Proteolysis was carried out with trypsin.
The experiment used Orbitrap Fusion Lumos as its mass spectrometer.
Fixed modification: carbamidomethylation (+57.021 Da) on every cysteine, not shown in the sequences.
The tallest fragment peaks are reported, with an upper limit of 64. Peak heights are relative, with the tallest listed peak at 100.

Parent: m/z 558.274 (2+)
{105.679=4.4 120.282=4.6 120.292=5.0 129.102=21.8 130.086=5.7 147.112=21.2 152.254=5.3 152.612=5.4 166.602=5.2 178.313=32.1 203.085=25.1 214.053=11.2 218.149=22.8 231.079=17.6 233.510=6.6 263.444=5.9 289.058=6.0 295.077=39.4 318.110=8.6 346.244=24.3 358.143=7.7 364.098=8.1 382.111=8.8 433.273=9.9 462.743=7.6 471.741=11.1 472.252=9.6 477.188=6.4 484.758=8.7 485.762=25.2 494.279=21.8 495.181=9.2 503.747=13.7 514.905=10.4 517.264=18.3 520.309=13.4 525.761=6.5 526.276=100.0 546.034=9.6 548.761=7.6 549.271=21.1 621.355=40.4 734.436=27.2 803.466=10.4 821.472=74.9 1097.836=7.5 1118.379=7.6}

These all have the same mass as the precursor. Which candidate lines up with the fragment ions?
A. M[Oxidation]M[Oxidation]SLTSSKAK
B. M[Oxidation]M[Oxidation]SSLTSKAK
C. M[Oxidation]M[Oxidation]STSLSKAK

Selected: A, M[Oxidation]M[Oxidation]SLTSSKAK.

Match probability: 99%
Fragment annotation: y1-18 = 129.102, y1-17 = 130.086, y1 = 147.112, y2 = 218.149, b2-64 = 231.079, b2 = 295.077, b3-64 = 318.110, y3 = 346.244, b3-18 = 364.098, b3 = 382.111, y4 = 433.273, b4-18 = 477.188, y9(2+) = 484.758, y5 = 520.309, p-64(2+) = 526.276, p-18(2+) = 549.271, y6 = 621.355, y7 = 734.436, y8-18 = 803.466, y8 = 821.472